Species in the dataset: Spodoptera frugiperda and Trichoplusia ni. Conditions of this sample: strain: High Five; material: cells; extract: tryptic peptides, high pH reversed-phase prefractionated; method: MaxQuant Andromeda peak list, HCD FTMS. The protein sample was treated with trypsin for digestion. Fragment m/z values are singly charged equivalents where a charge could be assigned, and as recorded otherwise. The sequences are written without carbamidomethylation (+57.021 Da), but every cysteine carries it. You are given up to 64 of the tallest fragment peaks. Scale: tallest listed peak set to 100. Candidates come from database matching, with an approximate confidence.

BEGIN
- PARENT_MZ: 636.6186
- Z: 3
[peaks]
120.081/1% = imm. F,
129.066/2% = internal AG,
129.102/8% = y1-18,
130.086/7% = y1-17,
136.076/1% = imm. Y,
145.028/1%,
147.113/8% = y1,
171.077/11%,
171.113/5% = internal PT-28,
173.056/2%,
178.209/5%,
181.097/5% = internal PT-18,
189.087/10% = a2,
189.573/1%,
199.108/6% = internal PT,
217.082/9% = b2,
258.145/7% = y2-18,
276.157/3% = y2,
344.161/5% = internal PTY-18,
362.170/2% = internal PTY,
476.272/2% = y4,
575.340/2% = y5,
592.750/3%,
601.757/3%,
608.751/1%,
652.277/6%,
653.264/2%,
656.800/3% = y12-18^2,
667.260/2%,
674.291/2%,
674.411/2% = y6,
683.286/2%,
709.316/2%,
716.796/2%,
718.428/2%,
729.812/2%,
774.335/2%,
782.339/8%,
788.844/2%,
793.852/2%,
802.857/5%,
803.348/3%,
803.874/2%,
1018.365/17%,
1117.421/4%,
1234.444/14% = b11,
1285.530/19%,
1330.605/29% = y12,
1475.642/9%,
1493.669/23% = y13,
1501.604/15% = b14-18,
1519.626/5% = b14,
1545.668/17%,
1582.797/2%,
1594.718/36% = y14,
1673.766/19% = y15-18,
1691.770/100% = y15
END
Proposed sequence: TDPTYPAGFMDVVSIEK, carrying a calcium ion in place of two protons (+37.947 Da) at an undetermined site 90%
Observed mass: 1906.834 Da